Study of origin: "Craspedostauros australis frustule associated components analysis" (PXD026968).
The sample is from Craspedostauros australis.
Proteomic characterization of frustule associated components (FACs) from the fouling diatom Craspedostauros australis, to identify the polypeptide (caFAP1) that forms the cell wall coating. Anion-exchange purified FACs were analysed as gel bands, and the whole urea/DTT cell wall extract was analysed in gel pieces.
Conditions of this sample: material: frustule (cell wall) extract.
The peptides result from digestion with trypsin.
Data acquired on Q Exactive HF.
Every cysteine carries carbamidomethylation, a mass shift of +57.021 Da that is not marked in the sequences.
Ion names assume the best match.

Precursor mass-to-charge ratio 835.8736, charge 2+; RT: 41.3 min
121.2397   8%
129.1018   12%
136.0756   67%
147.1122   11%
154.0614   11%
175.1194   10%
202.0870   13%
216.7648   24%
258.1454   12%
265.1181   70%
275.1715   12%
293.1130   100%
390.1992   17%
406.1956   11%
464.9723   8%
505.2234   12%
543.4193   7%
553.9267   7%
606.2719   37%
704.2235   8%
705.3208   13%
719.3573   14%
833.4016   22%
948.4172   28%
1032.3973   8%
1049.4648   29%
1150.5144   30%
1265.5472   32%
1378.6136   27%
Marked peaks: y1 (147.1122), y2 (275.1715), y3 (390.1992), y4 (505.2234), y5 (606.2719), y6 (719.3573), y7 (833.4016), y8 (948.4172), y9 (1049.4648), y10 (1150.5144), y11 (1265.5472), y12 (1378.6136), b2 (293.1130), b3 (406.1956), y1-H2O (129.1018), y2-NH3 (258.1454), b6-H2O (705.3208), a2 (265.1181), imm(Y) (136.0756)
Suggested sequence: YELDTTDNITDDQK [99%]
Chemical formula: C69H107N17O31 | Calculated mass: 1669.7319 Da | Explained intensity: 84% | Source protein: Uncharacterized protein (CAUS1442_LOCUS7642, A0A7R9WWM8) | Position in protein: 356-369 | Taxon: Craspedostauros australis | Observed mass: 1669.733 Da | Residues whose order the peaks leave open: Y1-E2